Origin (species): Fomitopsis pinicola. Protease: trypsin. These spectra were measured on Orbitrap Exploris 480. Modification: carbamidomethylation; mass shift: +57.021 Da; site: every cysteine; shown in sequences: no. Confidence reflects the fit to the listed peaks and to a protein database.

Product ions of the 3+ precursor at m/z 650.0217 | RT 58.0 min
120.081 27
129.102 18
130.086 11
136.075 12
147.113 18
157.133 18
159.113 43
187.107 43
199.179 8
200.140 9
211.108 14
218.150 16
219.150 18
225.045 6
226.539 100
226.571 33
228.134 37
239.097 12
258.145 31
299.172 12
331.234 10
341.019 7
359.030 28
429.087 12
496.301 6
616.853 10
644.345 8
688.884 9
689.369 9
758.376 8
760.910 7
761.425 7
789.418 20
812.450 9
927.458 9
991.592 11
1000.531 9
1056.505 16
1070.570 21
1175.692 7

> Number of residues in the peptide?
21 amino acid residues.

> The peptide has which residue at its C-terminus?
K, that is, lysine.

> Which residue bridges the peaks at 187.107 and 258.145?
Gap of 71.038 observed, consistent with residue mass 71.037 for alanine (A).

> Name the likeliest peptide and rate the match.
SVALGGSGSGPSPHALEILAK, probability 99%

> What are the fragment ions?
129.102  y1-H2O+
130.086  y1-NH3+
147.113  y1+
159.113  a2+
187.107  b2+
200.140  y2-H2O+
218.150  y2+
228.134  int. LGG
258.145  b3+
299.172  int. ALGG
331.234  y3+
496.301  y9++
616.853  y12++
644.345  parent-NH3+++
688.884  y14++
760.910  y16++
789.418  y17++
991.592  y9+
1175.692  y11+

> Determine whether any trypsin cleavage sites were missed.
No missed cleavages.